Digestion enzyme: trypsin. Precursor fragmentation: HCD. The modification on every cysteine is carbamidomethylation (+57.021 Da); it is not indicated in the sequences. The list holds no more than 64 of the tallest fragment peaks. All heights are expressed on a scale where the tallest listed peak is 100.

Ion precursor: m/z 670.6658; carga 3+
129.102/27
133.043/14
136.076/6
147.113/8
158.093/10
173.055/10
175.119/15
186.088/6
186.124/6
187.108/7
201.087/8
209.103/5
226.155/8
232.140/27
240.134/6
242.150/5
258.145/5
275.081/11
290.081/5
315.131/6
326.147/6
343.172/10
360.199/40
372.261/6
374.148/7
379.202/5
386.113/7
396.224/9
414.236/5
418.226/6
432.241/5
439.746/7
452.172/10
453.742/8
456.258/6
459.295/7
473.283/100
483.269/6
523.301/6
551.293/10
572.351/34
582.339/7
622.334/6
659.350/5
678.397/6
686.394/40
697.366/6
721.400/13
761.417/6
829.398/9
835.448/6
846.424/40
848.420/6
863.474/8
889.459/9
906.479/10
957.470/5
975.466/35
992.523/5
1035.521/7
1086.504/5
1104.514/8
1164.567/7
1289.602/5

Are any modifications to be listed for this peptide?
Modified: yes (carbamylation on the N-terminus).

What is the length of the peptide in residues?
Residue count: 17.

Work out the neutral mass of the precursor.
2008.976 Da [(m/z − 1.00728) × 3].

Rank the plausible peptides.
(carb)-EKLHAVNAEECNVLQGR
Confidence: 98%
Other possibilities: none close

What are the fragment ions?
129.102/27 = ?
133.043/14 = immonium C(cam)
136.076/6 = ?
147.113/8 = ?
158.093/10 = y1-NH3
173.055/10 = b1
175.119/15 = y1
186.088/6 = int. NA
186.124/6 = ?
187.108/7 = ?
201.087/8 = int. AE
209.103/5 = int. HA
226.155/8 = ?
232.140/27 = y2
240.134/6 = ?
242.150/5 = int. LQ
258.145/5 = ?
275.081/11 = int. CN
290.081/5 = int. EC
315.131/6 = int. NAE
326.147/6 = ?
343.172/10 = y3-NH3
360.199/40 = y3
372.261/6 = ?
374.148/7 = int. CNV
379.202/5 = ?
386.113/7 = ?
396.224/9 = b3-H2O
414.236/5 = b3
418.226/6 = b7++
432.241/5 = ?
439.746/7 = ?
452.172/10 = ?
453.742/8 = b8++
456.258/6 = y4-NH3
459.295/7 = ?
473.283/100 = y4
483.269/6 = ?
523.301/6 = a4
551.293/10 = b4
572.351/34 = y5
582.339/7 = ?
622.334/6 = b5
659.350/5 = ?
678.397/6 = ?
686.394/40 = y6
697.366/6 = ?
721.400/13 = b6
761.417/6 = ?
829.398/9 = y7-NH3
835.448/6 = b7
846.424/40 = y7
848.420/6 = ?
863.474/8 = ?
889.459/9 = b8-NH3
906.479/10 = b8
957.470/5 = ?
975.466/35 = y8
992.523/5 = ?
1035.521/7 = b9
1086.504/5 = y9-H2O
1104.514/8 = y9
1164.567/7 = b10
1289.602/5 = ?

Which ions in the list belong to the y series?
y1, y2, y3, y4, y5, y6, y7, y8 and y9.

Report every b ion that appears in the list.
b1, b3, b4, b5, b6, b7, b8, b9 and b10.

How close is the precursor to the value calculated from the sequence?
Using the theoretical m/z of 670.6656, one obtains an error of +0.3 ppm.